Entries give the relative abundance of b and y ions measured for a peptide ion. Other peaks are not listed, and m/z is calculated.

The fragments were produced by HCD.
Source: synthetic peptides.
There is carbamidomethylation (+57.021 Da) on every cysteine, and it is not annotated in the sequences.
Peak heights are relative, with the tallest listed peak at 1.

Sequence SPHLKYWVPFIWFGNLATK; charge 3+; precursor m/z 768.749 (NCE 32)
147.113 (Intensität 0.13) [y1]
248.160 (Intensität 0.13) [y2]
319.198 (Intensität 0.09) [y3]
322.151 (Intensität 0.17) [b3]
432.282 (Intensität 0.08) [y4]
435.235 (Intensität 0.16) [b4]
456.740 (Intensität 0.06) [b7²⁺]
506.274 (Intensität 0.05) [b8²⁺]
546.325 (Intensität 0.06) [y5]
554.801 (Intensität 0.08) [b9²⁺]
563.330 (Intensität 0.06) [b5]
603.346 (Intensität 0.52) [y6]
628.335 (Intensität 0.13) [b10²⁺]
647.353 (Intensität 0.12) [y11²⁺]
726.393 (Intensität 0.08) [b6]
750.414 (Intensität 0.72) [y7]
912.473 (Intensität 0.14) [b7]
936.494 (Intensität 1.00) [y8]
993.525 (Intensität 0.07) [b16²⁺]
1011.541 (Intensität 0.46) [b8]
1049.578 (Intensität 0.41) [y9]
1196.646 (Intensität 0.13) [y10]
1255.662 (Intensität 0.07) [b10]
1293.699 (Intensität 0.43) [y11]

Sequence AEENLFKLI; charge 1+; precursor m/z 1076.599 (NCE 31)
201.087 (Intensität 0.33) [b2]
330.130 (Intensität 0.19) [b3]
373.281 (Intensität 0.45) [y3]
444.173 (Intensität 0.59) [b4]
520.349 (Intensität 0.21) [y4]
557.257 (Intensität 1.00) [b5]
704.325 (Intensität 0.39) [b6]
832.420 (Intensität 0.18) [b7]
945.504 (Intensität 0.95) [b8]

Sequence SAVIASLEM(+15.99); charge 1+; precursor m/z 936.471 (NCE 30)
159.076 (Intensität 0.14) [b2]
166.053 (Intensität 0.46) [y1]
258.145 (Intensität 1.00) [b3]
295.096 (Intensität 0.54) [y2]
371.229 (Intensität 0.59) [b4]
408.180 (Intensität 0.24) [y3]
442.266 (Intensität 0.30) [b5]
495.212 (Intensität 0.26) [y4]
529.298 (Intensität 0.25) [b6]
566.249 (Intensität 0.11) [y5]
771.425 (Intensität 0.07) [b8]

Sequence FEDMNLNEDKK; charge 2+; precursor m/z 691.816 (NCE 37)
147.113 (Intensität 0.19) [y1]
275.208 (Intensität 0.59) [y2]
277.118 (Intensität 0.61) [b2]
390.235 (Intensität 0.28) [y3]
392.145 (Intensität 1.00) [b3]
430.727 (Intensität 0.01) [y7²⁺]
496.247 (Intensität 0.05) [y8²⁺]
519.277 (Intensität 0.18) [y4]
523.186 (Intensität 0.01) [b4]
553.761 (Intensität 0.06) [y9²⁺]
618.282 (Intensität 0.06) [y10²⁺]
633.320 (Intensität 0.50) [y5]
637.229 (Intensität 0.05) [b5]
746.404 (Intensität 0.36) [y6]
750.313 (Intensität 0.03) [b6]
860.447 (Intensität 0.53) [y7]
991.488 (Intensität 0.32) [y8]
1106.515 (Intensität 0.67) [y9]
1235.557 (Intensität 0.14) [y10]

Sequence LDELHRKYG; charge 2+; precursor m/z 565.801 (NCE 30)
229.118 (Intensität 0.42) [b2]
239.103 (Intensität 0.19) [y2]
358.161 (Intensität 0.38) [b3]
367.198 (Intensität 0.07) [y3]
387.224 (Intensität 0.25) [y6²⁺]
446.754 (Intensität 0.43) [b7²⁺]
451.746 (Intensität 1.00) [y7²⁺]
471.245 (Intensität 0.16) [b4]
509.259 (Intensität 0.82) [y8²⁺]
523.299 (Intensität 0.24) [y4]
528.285 (Intensität 0.79) [b8²⁺]
608.304 (Intensität 0.11) [b5]
660.358 (Intensität 0.55) [y5]
773.442 (Intensität 0.29) [y6]
892.500 (Intensität 0.09) [b7]
902.484 (Intensität 0.24) [y7]
1017.511 (Intensität 0.14) [y8]

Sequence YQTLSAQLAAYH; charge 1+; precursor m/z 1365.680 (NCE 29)
156.077 (Intensität 0.53) [y1]
292.129 (Intensität 0.31) [b2]
319.140 (Intensität 0.48) [y2]
390.177 (Intensität 0.49) [y3]
393.177 (Intensität 0.27) [b3]
461.214 (Intensität 0.86) [y4]
506.261 (Intensität 0.17) [b4]
574.298 (Intensität 1.00) [y5]
593.293 (Intensität 0.18) [b5]
664.330 (Intensität 0.31) [b6]
702.357 (Intensität 0.54) [y6]
773.394 (Intensität 0.55) [y7]
792.389 (Intensität 0.55) [b7]
860.426 (Intensität 0.80) [y8]
905.473 (Intensität 0.61) [b8]
973.510 (Intensität 0.20) [y9]
976.510 (Intensität 0.63) [b9]
1047.547 (Intensität 0.65) [b10]
1074.558 (Intensität 0.44) [y10]
1210.610 (Intensität 0.55) [b11]

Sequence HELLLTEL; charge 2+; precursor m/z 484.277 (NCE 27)
132.102 (Intensität 0.86) [y1]
261.145 (Intensität 0.19) [y2]
267.109 (Intensität 0.17) [b2]
303.684 (Intensität 0.02) [b5²⁺]
354.208 (Intensität 0.11) [b6²⁺]
362.192 (Intensität 0.19) [y3]
380.193 (Intensität 0.21) [b3]
418.729 (Intensität 0.02) [b7²⁺]
475.276 (Intensität 0.19) [y4]
493.277 (Intensität 0.82) [b4]
588.360 (Intensität 0.02) [y5]
606.361 (Intensität 1.00) [b5]
707.409 (Intensität 0.57) [b6]
836.451 (Intensität 0.74) [b7]

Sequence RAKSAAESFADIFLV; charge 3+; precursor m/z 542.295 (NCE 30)
118.086 (Intensität 0.08) [y1]
231.170 (Intensität 0.18) [y2]
474.749 (Intensität 0.04) [b9²⁺]
510.267 (Intensität 0.04) [b10²⁺]
567.781 (Intensität 1.00) [b11²⁺]
585.347 (Intensität 0.02) [b6]
624.323 (Intensität 0.36) [b12²⁺]
697.857 (Intensität 0.09) [b13²⁺]
714.389 (Intensität 0.04) [b7]
801.421 (Intensität 0.02) [b8]
948.490 (Intensität 0.01) [b9]
1134.554 (Intensität 0.07) [b11]
1247.638 (Intensität 0.03) [b12]

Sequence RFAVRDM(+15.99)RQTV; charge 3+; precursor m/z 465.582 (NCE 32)
118.086 (Intensität 0.33) [y1]
219.134 (Intensität 0.33) [y2]
315.695 (Intensität 0.33) [b5²⁺]
373.209 (Intensität 1.00) [b6²⁺]
375.214 (Intensität 0.67) [b3]
474.282 (Intensität 0.50) [b4]
503.294 (Intensität 0.33) [y4]
524.777 (Intensität 0.33) [b8²⁺]
619.819 (Intensität 0.17) [y10²⁺]
650.329 (Intensität 0.17) [y5]

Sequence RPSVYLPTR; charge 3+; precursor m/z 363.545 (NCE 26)
175.119 (Intensität 0.15) [y1]
187.113 (Intensität 0.16) [y3²⁺]
243.655 (Intensität 0.01) [y4²⁺]
254.161 (Intensität 0.03) [b2]
276.167 (Intensität 0.08) [y2]
341.193 (Intensität 0.07) [b3]
373.219 (Intensität 1.00) [y3]
440.262 (Intensität 0.36) [b4]
486.303 (Intensität 0.12) [y4]
603.325 (Intensität 0.70) [b5]
649.367 (Intensität 0.07) [y5]
716.409 (Intensität 0.04) [b6]

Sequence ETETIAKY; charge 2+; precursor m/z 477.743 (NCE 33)
182.081 (Intensität 0.46) [y1]
231.098 (Intensität 1.00) [b2]
298.176 (Intensität 0.06) [y5²⁺]
310.176 (Intensität 0.95) [y2]
360.140 (Intensität 0.16) [b3]
381.213 (Intensität 0.84) [y3]
461.188 (Intensität 0.09) [b4]
494.297 (Intensität 0.28) [y4]
574.272 (Intensität 0.02) [b5]
595.345 (Intensität 0.37) [y5]
724.388 (Intensität 0.44) [y6]
825.435 (Intensität 0.02) [y7]

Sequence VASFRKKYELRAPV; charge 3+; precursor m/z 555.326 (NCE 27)
171.113 (Intensität 0.17) [b2]
215.139 (Intensität 0.04) [y2]
258.145 (Intensität 0.01) [b3]
409.256 (Intensität 0.19) [b7²⁺]
424.237 (Intensität 0.03) [y7²⁺]
488.285 (Intensität 0.07) [y8²⁺]
490.787 (Intensität 0.08) [b8²⁺]
611.851 (Intensität 0.01) [b10²⁺]
630.383 (Intensität 0.02) [y10²⁺]
684.404 (Intensität 0.09) [y6]
689.409 (Intensität 0.05) [b6]
689.901 (Intensität 0.03) [b11²⁺]
703.917 (Intensität 0.04) [y11²⁺]
725.420 (Intensität 0.03) [b12²⁺]
747.433 (Intensität 1.00) [y12²⁺]
782.952 (Intensität 0.62) [y13²⁺]
817.504 (Intensität 0.03) [b7]
847.467 (Intensität 0.15) [y7]
975.562 (Intensität 0.02) [y8]

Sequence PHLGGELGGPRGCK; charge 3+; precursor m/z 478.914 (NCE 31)
147.113 (Intensität 0.06) [y1]
235.119 (Intensität 0.93) [b2]
296.148 (Intensität 0.02) [b6²⁺]
309.163 (Intensität 0.01) [y5²⁺]
337.674 (Intensität 0.03) [y6²⁺]
348.203 (Intensität 0.08) [b3]
364.165 (Intensität 0.02) [y3]
366.185 (Intensität 0.08) [y7²⁺]
422.727 (Intensität 0.17) [y8²⁺]
487.248 (Intensität 0.05) [y9²⁺]
515.759 (Intensität 0.12) [y10²⁺]
544.269 (Intensität 0.88) [y11²⁺]
591.289 (Intensität 0.13) [b6]
600.811 (Intensität 1.00) [y12²⁺]
617.319 (Intensität 0.07) [y5]
644.814 (Intensität 0.02) [b13²⁺]
669.341 (Intensität 0.20) [y13²⁺]
674.340 (Intensität 0.15) [y6]
731.362 (Intensität 0.44) [y7]
844.446 (Intensität 0.14) [y8]
1030.510 (Intensität 0.03) [y10]
1087.531 (Intensität 0.09) [y11]
1200.615 (Intensität 0.02) [y12]

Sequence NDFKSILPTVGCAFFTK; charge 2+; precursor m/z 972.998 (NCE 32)
147.113 (Intensität 0.05) [y1]
230.077 (Intensität 0.34) [b2]
248.160 (Intensität 0.07) [y2]
377.146 (Intensität 0.36) [b3]
395.229 (Intensität 0.09) [y3]
505.241 (Intensität 0.05) [b4]
542.297 (Intensität 0.09) [y4]
564.281 (Intensität 0.01) [y10²⁺]
592.273 (Intensität 0.19) [b5]
613.334 (Intensität 0.06) [y5]
677.365 (Intensität 0.05) [y12²⁺]
705.357 (Intensität 0.20) [b6]
773.365 (Intensität 0.03) [y6]
784.929 (Intensität 0.07) [y14²⁺]
818.441 (Intensität 0.22) [b7]
830.387 (Intensität 0.24) [y7]
858.463 (Intensität 0.06) [y15²⁺]
929.455 (Intensität 0.07) [y8]
1030.503 (Intensität 0.05) [y9]
1115.609 (Intensität 0.02) [b10]
1127.555 (Intensität 1.00) [y10]
1240.639 (Intensität 0.36) [y11]
1353.724 (Intensität 0.10) [y12]
1440.755 (Intensität 0.20) [y13]
1568.850 (Intensität 0.02) [y14]